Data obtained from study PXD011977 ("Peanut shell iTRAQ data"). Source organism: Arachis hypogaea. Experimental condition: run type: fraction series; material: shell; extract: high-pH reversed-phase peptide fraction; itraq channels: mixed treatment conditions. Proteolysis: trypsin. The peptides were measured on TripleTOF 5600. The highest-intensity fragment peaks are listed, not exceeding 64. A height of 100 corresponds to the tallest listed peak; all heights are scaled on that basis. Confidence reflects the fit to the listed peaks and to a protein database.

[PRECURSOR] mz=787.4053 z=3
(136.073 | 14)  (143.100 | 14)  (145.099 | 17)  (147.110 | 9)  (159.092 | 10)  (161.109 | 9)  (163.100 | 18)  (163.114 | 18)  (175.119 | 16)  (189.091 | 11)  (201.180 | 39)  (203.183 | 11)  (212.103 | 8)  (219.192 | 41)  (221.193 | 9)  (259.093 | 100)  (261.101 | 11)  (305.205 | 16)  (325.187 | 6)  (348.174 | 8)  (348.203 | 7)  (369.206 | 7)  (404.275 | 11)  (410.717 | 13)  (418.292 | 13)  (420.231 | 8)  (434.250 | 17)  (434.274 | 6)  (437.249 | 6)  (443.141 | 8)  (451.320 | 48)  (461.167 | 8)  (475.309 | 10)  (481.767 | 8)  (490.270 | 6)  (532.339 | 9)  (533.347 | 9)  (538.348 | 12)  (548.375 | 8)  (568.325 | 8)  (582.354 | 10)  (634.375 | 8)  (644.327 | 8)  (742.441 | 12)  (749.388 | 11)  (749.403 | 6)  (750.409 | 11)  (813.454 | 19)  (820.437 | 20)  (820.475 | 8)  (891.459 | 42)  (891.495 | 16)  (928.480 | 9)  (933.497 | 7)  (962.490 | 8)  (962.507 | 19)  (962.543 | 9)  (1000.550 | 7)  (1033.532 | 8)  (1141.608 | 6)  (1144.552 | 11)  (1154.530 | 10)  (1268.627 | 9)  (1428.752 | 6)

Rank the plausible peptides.
* [+304.2054]-ELSDAAAAALSENGSSMK[+304.2054] [99%]

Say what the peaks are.
- 451.320: y1
- 891.459: b6
- 820.437: b5
- 813.454: y5
- 962.507: b7
- 434.250: b1
- 582.354: y2
- 634.375: b3
- 1033.532: b8
- 749.403: b4

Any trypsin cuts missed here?
Count: 0.